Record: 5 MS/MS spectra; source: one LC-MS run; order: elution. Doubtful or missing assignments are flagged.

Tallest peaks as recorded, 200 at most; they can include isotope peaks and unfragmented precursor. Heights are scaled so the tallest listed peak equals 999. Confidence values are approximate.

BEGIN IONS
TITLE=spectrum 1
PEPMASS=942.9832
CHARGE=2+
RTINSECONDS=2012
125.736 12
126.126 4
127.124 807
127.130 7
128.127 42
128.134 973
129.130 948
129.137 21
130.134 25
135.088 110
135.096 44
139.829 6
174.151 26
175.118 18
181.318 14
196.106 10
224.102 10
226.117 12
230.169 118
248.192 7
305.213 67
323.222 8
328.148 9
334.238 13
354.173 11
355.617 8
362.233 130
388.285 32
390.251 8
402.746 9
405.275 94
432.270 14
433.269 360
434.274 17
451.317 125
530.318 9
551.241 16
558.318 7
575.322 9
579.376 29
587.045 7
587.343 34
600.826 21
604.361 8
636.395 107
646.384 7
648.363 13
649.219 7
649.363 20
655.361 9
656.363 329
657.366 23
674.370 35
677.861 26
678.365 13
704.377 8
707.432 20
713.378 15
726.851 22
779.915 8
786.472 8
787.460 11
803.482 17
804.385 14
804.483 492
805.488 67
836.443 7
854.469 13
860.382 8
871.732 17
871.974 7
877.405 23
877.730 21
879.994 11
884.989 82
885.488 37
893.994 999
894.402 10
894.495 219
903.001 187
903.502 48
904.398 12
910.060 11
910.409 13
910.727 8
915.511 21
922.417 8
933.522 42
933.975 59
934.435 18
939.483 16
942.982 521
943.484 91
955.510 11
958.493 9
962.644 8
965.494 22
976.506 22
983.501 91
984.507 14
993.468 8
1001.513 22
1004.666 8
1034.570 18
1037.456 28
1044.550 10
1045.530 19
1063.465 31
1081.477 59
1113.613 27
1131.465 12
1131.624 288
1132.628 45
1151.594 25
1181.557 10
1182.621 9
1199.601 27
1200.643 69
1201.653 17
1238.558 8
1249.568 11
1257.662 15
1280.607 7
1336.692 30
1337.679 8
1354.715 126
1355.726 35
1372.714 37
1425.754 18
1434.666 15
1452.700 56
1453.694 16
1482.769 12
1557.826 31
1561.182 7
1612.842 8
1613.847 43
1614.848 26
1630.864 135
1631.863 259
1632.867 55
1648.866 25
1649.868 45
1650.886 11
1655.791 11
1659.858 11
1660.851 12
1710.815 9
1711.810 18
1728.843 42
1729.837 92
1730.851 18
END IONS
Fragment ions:
893.994 → prec-98^2
128.134 → reporter ion
129.130 → reporter ion
127.124 → reporter ion
942.982 → prec^2
804.483 → y5
433.269 → b2
656.363 → b5-98
1131.624 → y8
894.495 → prec-98^2 M+1
362.233 → b1
1354.715 → y11-98
451.317 → y1
636.395 → y3
405.275 → a2
983.501 → b8-98
943.484 → prec^2 M+1
1200.643 → y9-98
805.488 → y5 M+1
305.213 → whole tag
1081.477 → b8
933.975 → prec-18^2
1452.700 → y11
1132.628 → y8 M+1
933.522 → y6
128.127 → reporter ion
1355.726 → y11-98 M+1
587.343 → b4
1063.465 → b8-18
579.376 → y2
1113.613 → y8-18
677.861 → y11-98^2
1151.594 → b10-98
130.134 → reporter ion
657.366 → b5-98 M+1
726.851 → y11^2
600.826 → y9-98^2
129.137 → reporter ion
915.511 → y6-18
707.432 → y4
1425.754 → y12-98
1034.570 → y7
934.435 → b7-18
434.274 → b2 M+1
1201.653 → y9-98 M+1
1453.694 → y11 M+1
713.378 → y12-98^2
1257.662 → y10-98
984.507 → b8-98 M+1
678.365 → y11-98^2 M+1
854.469 → b7-98
334.238 → a1
226.117 → int. APG
787.460 → y5-17
354.173 → int. PAGQ
1249.568 → b10
328.148 → int. PTE
530.318 → b3
1280.607 → y9-18
649.219 → int. PGS(+79.97)PTE
127.130 → reporter ion
126.126 → reporter ion
First choice: (+304.21)-GAPGS(+79.97)PTEPAGQK(+304.21)
Confidence: 99%
PTMs: a TMTpro tag on the N-terminus, phosphorylation on S5 and a TMTpro tag on K13; Formula: C66[13C]14H132N17[15N]4O28P; Bond coverage: 12 of 12; Specificity: one end was not made by the enzyme; Residues whose order the peaks leave open: none

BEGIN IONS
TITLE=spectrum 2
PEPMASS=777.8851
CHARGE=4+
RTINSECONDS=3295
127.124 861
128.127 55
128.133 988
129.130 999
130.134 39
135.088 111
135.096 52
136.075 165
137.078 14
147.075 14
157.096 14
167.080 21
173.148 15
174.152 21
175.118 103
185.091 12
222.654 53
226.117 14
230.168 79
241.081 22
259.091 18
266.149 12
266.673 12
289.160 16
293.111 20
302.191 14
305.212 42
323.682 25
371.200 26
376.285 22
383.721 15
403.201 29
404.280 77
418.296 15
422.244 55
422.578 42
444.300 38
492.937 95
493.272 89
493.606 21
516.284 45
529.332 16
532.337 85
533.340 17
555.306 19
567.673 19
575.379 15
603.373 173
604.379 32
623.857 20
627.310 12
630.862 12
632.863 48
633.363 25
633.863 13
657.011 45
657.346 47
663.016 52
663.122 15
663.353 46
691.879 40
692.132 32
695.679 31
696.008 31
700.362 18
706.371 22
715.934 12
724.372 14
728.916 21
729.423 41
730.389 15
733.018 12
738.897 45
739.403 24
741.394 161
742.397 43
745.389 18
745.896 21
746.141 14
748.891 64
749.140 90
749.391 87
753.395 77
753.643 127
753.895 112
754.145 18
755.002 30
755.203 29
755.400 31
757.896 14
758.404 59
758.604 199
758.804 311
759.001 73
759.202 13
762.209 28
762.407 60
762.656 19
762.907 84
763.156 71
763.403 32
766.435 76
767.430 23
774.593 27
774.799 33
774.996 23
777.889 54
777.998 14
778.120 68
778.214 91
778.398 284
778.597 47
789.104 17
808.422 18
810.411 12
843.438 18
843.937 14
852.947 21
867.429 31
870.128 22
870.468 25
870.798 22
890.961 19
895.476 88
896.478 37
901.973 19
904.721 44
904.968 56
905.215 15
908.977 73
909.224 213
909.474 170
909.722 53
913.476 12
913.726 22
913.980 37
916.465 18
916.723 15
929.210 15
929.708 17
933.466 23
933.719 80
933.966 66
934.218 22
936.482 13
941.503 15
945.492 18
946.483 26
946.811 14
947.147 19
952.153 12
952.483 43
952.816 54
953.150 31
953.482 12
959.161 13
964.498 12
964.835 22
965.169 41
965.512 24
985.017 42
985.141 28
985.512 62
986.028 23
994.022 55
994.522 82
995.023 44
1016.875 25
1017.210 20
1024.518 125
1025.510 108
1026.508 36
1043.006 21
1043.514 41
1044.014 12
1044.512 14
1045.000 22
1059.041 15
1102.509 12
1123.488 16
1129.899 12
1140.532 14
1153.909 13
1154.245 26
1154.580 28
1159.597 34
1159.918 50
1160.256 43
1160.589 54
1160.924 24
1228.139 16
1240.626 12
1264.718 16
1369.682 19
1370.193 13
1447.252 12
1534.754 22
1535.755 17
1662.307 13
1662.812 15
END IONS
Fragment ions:
129.130 → reporter ion
128.133 → reporter ion
127.124 → reporter ion
603.373 → b3
136.075 → immonium Y
753.643 → prec-98^4 M+1
1024.518 → b6
753.895 → prec-98^4 M+2
175.118 → y1
492.937 → y10^3
493.272 → y10^3 M+1
895.476 → b5
532.337 → b2
994.522 → y16-98^2 M+1
753.395 → prec-98^4
404.280 → b1
766.435 → b4
994.022 → y16-98^2
422.244 → y8^3
128.127 → reporter ion
777.889 → prec^4
222.654 → y3^2
632.863 → y8^2
738.897 → y10^2
995.023 → y16-98^2 M+2
422.578 → y8^3 M+1
305.212 → whole tag
1043.514 → y16^2 M+1
130.134 → reporter ion
444.300 → y3
896.478 → b5 M+1
604.379 → b3 M+1
695.679 → y16^3
696.008 → y16^3 M+1
323.682 → y5^2
633.363 → y8^2 M+1
739.403 → y10^2 M+1
1534.754 → b12-98
376.285 → a1
1043.006 → y16^2
493.606 → y10^3 M+2
623.857 → y8-18^2
901.973 → y14-18^2
754.145 → prec-98^4 M+3
945.492 → y15-98^2
1535.755 → b12-98 M+1
533.340 → b2 M+1
1264.718 → y8
575.379 → a3
730.389 → y10-17^2
137.078 → immonium Y M+1
1044.512 → y16^2 M+3
633.863 → y8^2 M+2
1044.014 → y16^2 M+2
First choice: (+304.21)-VQAYEEPS(+79.97)VASSPN(+0.98)GK(+304.21)ESDLRR
Confidence: 90%
PTMs: a TMTpro tag on the N-terminus, phosphorylation on S8, deamidation on N14 and a TMTpro tag on K16; Formula: C117[13C]14H213N32[15N]4O48P; Bond coverage: 11 of 21; Residues whose order the peaks leave open: P7-S12, P13-N14, G15-E17, S18-D19, L20-R21

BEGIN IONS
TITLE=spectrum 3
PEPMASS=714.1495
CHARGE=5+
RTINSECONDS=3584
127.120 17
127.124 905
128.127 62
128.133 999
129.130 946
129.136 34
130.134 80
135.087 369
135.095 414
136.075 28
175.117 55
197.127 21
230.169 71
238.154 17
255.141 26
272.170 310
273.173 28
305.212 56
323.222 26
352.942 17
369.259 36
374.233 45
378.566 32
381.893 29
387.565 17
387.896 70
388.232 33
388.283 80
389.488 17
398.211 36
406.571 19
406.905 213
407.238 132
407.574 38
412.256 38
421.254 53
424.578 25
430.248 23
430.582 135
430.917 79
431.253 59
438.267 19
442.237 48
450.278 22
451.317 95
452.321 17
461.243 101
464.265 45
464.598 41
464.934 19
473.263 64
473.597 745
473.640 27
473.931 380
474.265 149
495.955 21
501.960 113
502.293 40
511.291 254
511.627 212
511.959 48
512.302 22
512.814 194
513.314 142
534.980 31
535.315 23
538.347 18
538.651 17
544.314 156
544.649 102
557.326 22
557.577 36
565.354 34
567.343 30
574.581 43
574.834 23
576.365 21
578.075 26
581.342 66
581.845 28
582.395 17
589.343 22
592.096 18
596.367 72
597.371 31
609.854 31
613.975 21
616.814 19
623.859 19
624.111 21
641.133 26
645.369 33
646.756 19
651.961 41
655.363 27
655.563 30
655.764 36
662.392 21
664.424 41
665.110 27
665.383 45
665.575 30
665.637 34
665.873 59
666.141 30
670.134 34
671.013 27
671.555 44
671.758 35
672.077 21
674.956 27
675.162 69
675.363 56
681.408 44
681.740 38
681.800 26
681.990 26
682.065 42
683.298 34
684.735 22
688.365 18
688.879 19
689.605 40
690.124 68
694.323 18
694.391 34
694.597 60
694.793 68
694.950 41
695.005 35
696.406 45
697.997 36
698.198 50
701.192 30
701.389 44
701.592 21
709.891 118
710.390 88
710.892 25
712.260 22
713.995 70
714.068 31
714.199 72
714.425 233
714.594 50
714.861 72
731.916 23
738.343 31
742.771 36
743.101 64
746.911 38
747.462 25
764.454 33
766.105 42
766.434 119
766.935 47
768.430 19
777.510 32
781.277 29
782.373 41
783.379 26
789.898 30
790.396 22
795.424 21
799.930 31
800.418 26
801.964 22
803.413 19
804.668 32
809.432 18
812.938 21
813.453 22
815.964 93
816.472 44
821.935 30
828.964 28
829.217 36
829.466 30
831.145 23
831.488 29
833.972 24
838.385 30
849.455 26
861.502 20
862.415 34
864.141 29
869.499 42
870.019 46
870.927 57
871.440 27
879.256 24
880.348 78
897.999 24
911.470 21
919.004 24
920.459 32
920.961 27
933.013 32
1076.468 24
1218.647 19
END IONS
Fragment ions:
128.133 → reporter ion
129.130 → reporter ion
127.124 → reporter ion
473.597 → b8^3
473.931 → b8^3 M+1
272.170 → y2
511.291 → b9^3
406.905 → b6^3
511.627 → b9^3 M+1
512.814 → b4^2
544.314 → b10^3
474.265 → b8^3 M+2
513.314 → b4^2 M+1
430.582 → b7^3
407.238 → b6^3 M+1
766.434 → b9^2
709.891 → b8^2
544.649 → b10^3 M+1
815.964 → b10^2
710.390 → b8^2 M+1
130.134 → reporter ion
430.917 → b7^3 M+1
880.348 → y8-98
596.367 → int. YK(+304.21)
387.896 → b5^3
581.342 → b5^2
743.101 → b12^3 M+1
128.127 → reporter ion
431.253 → b7^3 M+2
305.212 → whole tag
175.117 → y1
511.959 → b9^3 M+2
442.237 → y4-98
766.935 → b9^2 M+1
816.472 → b10^2 M+1
407.574 → b6^3 M+2
742.771 → b12^3
129.136 → reporter ion
388.232 → b5^3 M+1
645.369 → b7^2
609.854 → b6^2
597.371 → int. YK(+304.21) M+1
838.385 → y12-98^2
781.277 → y7-98
136.075 → immonium Y
581.845 → b5^2 M+1
273.173 → y2 M+1
255.141 → y2-17
710.892 → b8^2 M+2
1076.468 → y10-98
879.256 → y7
712.260 → y6
197.127 → int. PV
127.120 → reporter ion
First choice: (+304.21)-AK(+304.21)TDHGAEIVYK(+304.21)S(+79.97)PVVS(+79.97)GDTS(+79.97)PR
Confidence: 85%
Alternative assignments: (+304.21)-AK(+304.21)TDHGAEIVYK(+304.21)S(+79.97)PVVS(+79.97)GDT(+79.97)SPR (confidence 5%)
These differ only in where the modification sits.
PTMs: a TMTpro tag on the N-terminus, a TMTpro tag on K2, a TMTpro tag on K12, phosphorylation on S13, phosphorylation on S17 and phosphorylation on S21; Formula: C128[13C]21H246N33[15N]6O54P3; Bond coverage: 12 of 22; Residues whose order the peaks leave open: A1-D4, Y11-K12, S13-V16, G18-S21

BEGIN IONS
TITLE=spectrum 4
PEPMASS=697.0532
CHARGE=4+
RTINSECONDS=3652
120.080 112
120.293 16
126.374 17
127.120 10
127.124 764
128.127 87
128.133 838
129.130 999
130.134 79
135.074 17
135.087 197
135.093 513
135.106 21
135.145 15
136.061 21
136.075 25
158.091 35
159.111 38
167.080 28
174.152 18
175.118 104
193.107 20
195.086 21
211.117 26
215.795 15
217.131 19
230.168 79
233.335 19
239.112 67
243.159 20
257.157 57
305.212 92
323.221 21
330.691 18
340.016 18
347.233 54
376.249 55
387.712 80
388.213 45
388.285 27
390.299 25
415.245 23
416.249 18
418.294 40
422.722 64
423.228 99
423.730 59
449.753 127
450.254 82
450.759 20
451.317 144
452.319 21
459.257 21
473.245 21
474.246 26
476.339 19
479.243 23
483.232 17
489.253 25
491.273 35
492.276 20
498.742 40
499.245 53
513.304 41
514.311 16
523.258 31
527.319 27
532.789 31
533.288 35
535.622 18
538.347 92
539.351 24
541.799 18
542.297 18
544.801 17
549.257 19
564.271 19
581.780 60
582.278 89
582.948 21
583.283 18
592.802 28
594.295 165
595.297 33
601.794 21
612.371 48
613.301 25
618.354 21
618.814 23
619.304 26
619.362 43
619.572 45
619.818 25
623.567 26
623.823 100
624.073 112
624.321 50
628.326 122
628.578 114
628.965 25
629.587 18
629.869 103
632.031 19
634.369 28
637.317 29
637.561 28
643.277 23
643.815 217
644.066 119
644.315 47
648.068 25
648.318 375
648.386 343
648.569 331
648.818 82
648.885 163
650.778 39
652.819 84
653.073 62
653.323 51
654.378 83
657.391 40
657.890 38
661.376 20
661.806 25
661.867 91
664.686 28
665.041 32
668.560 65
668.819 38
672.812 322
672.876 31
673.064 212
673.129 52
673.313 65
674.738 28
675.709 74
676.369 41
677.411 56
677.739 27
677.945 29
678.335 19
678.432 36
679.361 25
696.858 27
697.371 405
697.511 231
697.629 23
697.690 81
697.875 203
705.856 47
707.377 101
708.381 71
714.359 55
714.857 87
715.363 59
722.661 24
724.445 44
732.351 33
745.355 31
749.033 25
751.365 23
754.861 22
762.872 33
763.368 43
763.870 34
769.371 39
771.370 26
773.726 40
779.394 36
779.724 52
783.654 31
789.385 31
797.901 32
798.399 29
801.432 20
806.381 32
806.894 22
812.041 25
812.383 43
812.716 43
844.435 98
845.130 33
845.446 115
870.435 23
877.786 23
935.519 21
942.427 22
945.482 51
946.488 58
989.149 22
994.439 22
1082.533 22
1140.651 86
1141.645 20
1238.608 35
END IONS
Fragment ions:
129.130 → reporter ion
128.133 → reporter ion
127.124 → reporter ion
594.295 → y5
120.080 → immonium F
175.118 → y1
707.377 → y6
844.435 → y7
305.212 → whole tag
714.857 → y12^2 M+1
128.127 → reporter ion
130.134 → reporter ion
708.381 → y6 M+1
422.722 → y7^2
715.363 → y12^2 M+2
946.488 → y8 M+1
714.359 → y12^2
945.482 → y8
498.742 → b6-98^2
491.273 → b2
158.091 → y1-17
595.297 → y5 M+1
523.258 → y4
136.075 → immonium Y
415.245 → b5-98^2
1082.533 → y9
473.245 → y8^2
492.276 → b2 M+1
135.145 → reporter ion
127.120 → reporter ion
First choice: (+304.21)-GELS(+79.97)RS(+79.97)PS(+79.97)PFTHTHLAQGYR
Confidence: 80%
Alternative assignments: (+304.21)-GELS(+79.97)RS(+79.97)PSPFT(+79.97)HTHLAQGYR (confidence 5%)
These differ only in where the modification sits.

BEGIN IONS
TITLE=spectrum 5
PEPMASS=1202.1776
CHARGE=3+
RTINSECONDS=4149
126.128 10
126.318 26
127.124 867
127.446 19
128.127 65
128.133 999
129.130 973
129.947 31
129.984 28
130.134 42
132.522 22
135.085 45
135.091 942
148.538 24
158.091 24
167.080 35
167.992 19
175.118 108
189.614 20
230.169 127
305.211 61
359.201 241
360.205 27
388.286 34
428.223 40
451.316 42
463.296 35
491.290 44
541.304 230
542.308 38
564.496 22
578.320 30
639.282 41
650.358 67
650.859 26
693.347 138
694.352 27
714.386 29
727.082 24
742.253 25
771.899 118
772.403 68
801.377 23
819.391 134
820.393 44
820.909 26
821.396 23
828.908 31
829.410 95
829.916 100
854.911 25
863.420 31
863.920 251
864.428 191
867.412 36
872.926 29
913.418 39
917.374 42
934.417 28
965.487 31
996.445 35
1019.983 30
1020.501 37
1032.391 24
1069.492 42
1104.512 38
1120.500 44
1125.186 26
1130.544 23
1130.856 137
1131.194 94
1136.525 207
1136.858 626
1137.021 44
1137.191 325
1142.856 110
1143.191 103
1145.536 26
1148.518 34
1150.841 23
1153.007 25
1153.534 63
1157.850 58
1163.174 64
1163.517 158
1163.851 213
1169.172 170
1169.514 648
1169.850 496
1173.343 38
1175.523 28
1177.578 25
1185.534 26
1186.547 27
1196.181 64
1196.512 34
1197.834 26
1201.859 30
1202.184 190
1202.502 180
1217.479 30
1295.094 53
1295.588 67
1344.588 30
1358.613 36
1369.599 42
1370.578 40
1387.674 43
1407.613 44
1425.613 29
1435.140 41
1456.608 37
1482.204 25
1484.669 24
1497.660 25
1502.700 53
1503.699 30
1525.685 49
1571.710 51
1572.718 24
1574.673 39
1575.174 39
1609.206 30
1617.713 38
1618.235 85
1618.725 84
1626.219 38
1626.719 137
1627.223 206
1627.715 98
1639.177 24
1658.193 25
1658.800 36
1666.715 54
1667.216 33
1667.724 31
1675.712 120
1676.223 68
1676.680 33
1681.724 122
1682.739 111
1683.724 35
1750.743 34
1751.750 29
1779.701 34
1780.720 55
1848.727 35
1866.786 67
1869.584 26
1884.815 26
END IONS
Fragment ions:
128.133 → reporter ion
129.130 → reporter ion
127.124 → reporter ion
863.920 → b10-98^2
359.201 → y3
541.304 → y5-98
864.428 → b10-98^2 M+1
693.347 → b3
819.391 → y7-98
1681.724 → y16-98
771.899 → b8^2
1682.739 → y16-98 M+1
175.118 → y1
829.916 → b9^2 M+1
829.410 → b9^2
772.403 → b8^2 M+1
650.358 → b6^2
1295.588 → b19-98^2 M+1
128.127 → reporter ion
305.211 → whole tag
1295.094 → b19-98^2
820.393 → y7-98 M+1
491.290 → b1
130.134 → reporter ion
917.374 → y7
1369.599 → y12-98
639.282 → y5
428.223 → y4-98
542.308 → y5-98 M+1
867.412 → b5
996.445 → b12-17^2
463.296 → a1
1848.727 → y17-98
1779.701 → y16
578.320 → b2
1217.479 → y10
1019.983 → b14-98^2
714.386 → b7^2
1425.613 → b20^2
934.417 → y8-98
694.352 → b3 M+1
360.205 → y3 M+1
650.859 → b6^2 M+1
1497.660 → y14-98
1032.391 → y8
158.091 → y1-17
821.396 → y7-98 M+2
126.128 → reporter ion
First choice: (+304.21)-WSDSSK(+304.21)QDDS(+79.97)PSGASYGQDYDLS(+79.97)PSR picked at isotope +1
Confidence: 99%
PTMs: a TMTpro tag on the N-terminus, a TMTpro tag on K6, phosphorylation on S10 and phosphorylation on S23; Formula: C134[13C]14H223N35[15N]4O61P2; Bond coverage: 16 of 25; Residues whose order the peaks leave open: P11-Y16, G17-Q18, L22-S23, P24-S25

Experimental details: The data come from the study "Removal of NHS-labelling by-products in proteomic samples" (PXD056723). Species in the dataset: Homo sapiens and Bos taurus. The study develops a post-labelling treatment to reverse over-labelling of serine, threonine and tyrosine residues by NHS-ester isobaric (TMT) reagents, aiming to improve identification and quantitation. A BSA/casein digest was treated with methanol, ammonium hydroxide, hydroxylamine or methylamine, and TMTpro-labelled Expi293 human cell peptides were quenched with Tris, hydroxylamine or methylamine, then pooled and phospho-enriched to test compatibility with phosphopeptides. Conditions of this sample: strain: Expi293; material: cell line tryptic peptides; treatment: pooled quench conditions; extract: phosphopeptide enriched (Zr IMAC); pooled channels: Tris, hydroxylamine, methylamine quench. The protein sample was treated with trypsin for digestion. Fragmentation by HCD; spectra measured on Orbitrap Ascend.